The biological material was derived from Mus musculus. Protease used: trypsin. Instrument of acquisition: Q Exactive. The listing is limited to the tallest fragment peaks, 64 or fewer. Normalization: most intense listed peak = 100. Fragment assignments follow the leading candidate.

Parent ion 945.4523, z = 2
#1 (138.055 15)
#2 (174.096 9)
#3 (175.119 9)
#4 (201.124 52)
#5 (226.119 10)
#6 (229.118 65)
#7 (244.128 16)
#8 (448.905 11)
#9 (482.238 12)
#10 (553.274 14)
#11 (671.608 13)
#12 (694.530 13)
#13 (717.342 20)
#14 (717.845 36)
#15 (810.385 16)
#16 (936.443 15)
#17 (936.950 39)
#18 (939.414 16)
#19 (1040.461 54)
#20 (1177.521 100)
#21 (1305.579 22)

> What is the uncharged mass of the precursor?
That works out to 1888.890 Da: (m/z − 1.00728) × 2.

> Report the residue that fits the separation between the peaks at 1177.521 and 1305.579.
Delta = 128.058; match: glutamine (Q) (residue mass 128.059).

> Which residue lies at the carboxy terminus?
It is arginine (R).

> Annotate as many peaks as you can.
y1 +R = 175.119, y4 +SYG = 482.238, y5 +A = 553.274, y8 +EQE = 939.414, y9 +T = 1040.461, y10 +H = 1177.521, y11 +Q = 1305.579, y12++ +K = 717.342, b2 +DI = 229.118, a2 = 201.124, precursor-H2O++ = 936.443, precursor-NH3++ = 936.950, internal DK = 244.128

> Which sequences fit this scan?
DIIDKQHTEQEASYGR
P(correct): 0.99
Competing matches: nothing close

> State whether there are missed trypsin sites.
Count: 1. Location: after K5.